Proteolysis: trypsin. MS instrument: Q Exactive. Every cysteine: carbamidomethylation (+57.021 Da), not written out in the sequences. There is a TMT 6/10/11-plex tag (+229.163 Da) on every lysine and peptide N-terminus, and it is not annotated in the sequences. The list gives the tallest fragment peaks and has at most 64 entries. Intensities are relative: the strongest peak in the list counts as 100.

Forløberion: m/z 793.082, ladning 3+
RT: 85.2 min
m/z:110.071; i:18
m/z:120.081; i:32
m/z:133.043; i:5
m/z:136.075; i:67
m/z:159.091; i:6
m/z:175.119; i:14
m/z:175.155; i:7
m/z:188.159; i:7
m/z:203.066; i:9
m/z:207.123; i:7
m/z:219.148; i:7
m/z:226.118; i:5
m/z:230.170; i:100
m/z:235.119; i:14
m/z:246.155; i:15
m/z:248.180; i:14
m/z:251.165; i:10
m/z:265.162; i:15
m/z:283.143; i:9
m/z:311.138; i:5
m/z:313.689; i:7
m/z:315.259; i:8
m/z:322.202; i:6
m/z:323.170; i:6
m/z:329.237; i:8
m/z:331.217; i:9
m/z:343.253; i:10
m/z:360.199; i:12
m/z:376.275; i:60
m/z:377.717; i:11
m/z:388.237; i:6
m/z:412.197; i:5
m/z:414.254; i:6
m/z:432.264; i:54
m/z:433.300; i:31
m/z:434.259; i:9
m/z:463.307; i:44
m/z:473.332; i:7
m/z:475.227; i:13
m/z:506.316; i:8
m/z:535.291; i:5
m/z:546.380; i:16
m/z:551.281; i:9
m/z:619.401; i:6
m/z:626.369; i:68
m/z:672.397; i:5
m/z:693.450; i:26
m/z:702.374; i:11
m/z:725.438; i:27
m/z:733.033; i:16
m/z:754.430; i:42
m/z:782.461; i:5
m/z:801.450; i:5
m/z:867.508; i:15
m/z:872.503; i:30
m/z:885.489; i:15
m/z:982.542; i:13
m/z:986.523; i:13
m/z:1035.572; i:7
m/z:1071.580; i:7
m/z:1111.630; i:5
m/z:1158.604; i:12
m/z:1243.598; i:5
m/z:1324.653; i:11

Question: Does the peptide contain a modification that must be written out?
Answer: None.

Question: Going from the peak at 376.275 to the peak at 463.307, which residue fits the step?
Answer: The observed gap, 87.032, agrees with the residue mass of serine (S), 87.032.

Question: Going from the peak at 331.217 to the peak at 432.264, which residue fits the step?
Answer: They sit 101.047 apart, and that matches threonine (T) (residue mass 101.048).

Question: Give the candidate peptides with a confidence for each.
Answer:
- TTPPQLDSDGTYFVYSK, very strong

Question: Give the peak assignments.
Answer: {"intact tag": 230.170, "b4": 626.369, "imm. Y": 136.075, "y1": 376.275, "b2": 432.264, "y2": 463.307, "b5": 754.430, "imm. F": 120.081, "y5": 872.503, "y4": 725.438, "b6": 867.508, "b7": 982.542, "b11-H2O": 1324.653, "b1": 331.217, "PPQLD internal": 551.281, "YF-CO internal": 283.143, "DS internal": 203.066, "y6": 1035.572, "y3²⁺": 313.689, "b2-H2O": 414.254, "PPQ internal": 323.170, "YF internal": 311.138, "PQ internal": 226.118}
Likely co-fragmented peptide: VVGGCVANPHSWPWQVSLR (3+), giving y1 175.119, b5 702.374, b6 801.450, y7 885.489, b8 986.523, y9 1158.604